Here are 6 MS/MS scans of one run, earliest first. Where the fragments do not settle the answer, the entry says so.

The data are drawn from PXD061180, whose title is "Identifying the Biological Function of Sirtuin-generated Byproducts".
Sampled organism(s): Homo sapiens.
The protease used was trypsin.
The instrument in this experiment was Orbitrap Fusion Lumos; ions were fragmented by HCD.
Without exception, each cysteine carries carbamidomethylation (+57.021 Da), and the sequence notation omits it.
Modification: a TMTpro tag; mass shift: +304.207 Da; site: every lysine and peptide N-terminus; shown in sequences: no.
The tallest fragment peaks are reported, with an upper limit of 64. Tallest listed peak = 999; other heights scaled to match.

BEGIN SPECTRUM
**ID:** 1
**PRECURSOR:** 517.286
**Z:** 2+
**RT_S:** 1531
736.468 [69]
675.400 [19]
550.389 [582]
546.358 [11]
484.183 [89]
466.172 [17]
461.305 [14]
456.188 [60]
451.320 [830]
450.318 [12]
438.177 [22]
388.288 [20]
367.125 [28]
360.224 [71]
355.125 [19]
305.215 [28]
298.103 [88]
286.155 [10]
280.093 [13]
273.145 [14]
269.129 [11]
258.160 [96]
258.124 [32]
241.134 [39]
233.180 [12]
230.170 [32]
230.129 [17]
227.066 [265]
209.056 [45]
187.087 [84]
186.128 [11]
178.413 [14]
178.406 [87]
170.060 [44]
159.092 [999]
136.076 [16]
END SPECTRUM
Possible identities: unknown

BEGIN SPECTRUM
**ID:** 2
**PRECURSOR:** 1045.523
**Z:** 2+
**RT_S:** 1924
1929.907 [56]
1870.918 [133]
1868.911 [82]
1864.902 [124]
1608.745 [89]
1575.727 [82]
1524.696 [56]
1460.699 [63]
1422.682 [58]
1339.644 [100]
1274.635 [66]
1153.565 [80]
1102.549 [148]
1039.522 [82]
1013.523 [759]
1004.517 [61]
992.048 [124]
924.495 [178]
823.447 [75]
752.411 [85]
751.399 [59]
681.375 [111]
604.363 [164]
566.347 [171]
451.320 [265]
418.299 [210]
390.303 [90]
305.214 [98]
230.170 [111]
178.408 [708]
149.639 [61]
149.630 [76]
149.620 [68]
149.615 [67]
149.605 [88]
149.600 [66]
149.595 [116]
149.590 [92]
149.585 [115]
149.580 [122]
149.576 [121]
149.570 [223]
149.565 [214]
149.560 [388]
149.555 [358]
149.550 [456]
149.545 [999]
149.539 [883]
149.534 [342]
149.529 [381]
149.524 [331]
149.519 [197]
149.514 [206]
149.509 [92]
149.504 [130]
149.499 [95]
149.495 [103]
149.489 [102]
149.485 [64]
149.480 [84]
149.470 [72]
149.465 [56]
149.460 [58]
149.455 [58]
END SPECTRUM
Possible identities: no confident match

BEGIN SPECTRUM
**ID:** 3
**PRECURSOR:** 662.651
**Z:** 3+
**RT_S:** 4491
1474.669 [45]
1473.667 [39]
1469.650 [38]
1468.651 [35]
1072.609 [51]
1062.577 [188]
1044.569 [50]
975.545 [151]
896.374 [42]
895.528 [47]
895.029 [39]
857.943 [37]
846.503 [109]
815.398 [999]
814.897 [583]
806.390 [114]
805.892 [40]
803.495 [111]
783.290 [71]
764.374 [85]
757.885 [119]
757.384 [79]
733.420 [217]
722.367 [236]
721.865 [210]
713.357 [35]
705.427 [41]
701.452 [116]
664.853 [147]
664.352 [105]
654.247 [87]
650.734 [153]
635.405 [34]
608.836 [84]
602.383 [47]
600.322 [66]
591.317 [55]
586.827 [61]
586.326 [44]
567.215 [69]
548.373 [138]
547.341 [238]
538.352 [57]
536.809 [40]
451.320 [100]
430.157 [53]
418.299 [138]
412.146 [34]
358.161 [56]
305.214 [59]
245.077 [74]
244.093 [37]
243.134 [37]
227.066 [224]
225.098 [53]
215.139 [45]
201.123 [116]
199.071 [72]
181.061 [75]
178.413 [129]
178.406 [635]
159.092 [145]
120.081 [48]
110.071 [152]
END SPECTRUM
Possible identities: unknown

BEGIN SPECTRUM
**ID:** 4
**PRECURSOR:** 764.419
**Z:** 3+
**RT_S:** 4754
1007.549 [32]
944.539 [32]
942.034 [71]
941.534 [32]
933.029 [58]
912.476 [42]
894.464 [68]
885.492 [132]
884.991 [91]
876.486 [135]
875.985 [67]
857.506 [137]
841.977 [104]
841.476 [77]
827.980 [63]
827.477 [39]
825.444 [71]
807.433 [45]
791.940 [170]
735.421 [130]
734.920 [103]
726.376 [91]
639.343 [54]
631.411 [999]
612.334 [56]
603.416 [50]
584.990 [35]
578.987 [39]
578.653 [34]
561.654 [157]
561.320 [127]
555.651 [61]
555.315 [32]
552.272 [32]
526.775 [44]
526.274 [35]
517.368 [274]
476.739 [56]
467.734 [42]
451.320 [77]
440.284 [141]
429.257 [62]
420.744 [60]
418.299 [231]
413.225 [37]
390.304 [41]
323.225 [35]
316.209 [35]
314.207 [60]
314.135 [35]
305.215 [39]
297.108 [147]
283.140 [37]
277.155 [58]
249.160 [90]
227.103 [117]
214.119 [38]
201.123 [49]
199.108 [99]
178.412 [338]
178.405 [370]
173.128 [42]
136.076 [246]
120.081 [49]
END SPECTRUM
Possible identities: no confident match

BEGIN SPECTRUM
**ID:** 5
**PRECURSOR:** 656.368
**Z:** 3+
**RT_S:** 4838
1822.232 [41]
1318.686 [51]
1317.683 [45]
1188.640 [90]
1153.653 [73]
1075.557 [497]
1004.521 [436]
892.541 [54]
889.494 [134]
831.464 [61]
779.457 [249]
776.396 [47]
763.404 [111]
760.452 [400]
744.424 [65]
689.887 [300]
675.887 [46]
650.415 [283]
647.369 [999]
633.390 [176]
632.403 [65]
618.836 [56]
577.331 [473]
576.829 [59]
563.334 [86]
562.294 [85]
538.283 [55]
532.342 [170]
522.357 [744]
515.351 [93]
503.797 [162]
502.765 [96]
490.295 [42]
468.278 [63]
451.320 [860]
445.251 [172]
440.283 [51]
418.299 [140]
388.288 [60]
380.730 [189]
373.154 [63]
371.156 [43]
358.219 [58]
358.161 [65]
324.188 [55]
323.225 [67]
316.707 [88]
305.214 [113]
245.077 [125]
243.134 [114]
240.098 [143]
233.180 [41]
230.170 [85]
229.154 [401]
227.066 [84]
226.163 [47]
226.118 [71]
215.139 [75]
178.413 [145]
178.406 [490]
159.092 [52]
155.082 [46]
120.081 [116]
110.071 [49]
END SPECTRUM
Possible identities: no reliable match

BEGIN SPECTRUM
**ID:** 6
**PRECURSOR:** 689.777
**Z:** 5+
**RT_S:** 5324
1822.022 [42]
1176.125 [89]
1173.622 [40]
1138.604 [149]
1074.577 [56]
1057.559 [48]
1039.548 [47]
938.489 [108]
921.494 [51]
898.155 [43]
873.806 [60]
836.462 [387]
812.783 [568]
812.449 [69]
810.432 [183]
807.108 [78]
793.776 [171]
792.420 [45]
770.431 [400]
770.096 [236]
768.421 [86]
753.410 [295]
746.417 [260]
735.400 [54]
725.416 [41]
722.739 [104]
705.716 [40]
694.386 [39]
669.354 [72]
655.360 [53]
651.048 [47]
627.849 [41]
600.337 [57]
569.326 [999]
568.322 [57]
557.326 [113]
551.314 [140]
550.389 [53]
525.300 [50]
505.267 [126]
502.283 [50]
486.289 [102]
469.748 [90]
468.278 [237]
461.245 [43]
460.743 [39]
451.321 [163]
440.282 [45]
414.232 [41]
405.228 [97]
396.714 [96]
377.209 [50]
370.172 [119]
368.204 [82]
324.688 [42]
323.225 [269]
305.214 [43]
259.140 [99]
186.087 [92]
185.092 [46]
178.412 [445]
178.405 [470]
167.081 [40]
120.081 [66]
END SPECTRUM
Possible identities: no reliable match